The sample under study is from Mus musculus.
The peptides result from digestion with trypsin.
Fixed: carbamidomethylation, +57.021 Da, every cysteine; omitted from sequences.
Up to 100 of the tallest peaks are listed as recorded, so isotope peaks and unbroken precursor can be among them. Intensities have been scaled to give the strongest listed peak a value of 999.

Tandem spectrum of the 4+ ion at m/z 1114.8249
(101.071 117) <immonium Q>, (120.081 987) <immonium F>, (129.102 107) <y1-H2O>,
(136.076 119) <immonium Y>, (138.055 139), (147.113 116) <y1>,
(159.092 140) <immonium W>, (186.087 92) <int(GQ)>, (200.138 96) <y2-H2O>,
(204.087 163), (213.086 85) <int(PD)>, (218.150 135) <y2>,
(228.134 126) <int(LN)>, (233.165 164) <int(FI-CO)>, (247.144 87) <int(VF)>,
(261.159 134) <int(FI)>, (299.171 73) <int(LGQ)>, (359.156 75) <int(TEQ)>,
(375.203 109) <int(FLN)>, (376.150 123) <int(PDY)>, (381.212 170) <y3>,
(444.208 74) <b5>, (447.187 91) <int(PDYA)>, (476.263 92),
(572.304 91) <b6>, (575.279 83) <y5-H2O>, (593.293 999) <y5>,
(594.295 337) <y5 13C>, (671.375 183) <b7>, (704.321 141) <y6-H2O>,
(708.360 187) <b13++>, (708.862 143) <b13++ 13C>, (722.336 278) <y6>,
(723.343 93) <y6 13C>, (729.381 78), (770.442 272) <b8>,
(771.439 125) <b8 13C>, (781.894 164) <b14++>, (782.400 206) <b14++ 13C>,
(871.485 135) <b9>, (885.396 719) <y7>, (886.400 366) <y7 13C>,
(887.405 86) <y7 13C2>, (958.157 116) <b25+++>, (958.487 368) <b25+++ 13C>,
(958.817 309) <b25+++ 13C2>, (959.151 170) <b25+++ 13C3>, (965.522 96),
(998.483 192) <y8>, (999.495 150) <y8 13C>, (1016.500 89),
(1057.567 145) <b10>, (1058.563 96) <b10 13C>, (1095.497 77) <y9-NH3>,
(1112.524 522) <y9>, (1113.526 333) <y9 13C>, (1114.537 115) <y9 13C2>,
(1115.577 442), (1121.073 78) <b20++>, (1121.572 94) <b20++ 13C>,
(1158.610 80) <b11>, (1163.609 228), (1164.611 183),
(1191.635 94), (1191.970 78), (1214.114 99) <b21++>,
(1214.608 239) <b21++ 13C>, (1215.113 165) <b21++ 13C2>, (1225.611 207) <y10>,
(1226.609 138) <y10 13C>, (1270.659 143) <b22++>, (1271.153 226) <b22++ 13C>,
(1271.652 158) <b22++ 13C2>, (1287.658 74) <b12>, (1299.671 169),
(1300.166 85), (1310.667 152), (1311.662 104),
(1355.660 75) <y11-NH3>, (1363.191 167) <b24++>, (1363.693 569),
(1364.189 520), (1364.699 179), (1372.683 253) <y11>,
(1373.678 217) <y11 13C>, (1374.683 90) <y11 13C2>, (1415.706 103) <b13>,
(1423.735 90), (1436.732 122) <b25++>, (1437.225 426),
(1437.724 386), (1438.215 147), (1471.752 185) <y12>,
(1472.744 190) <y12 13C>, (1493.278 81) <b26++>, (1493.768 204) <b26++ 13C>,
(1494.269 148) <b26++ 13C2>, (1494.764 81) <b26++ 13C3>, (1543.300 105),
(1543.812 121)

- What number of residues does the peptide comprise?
  The peptide is 38 residues long.

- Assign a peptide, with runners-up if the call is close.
  - TGGLDKVVTWTEQFPYAHPLWLGQFIVFLNIYEPDYAK [very strong, 99%]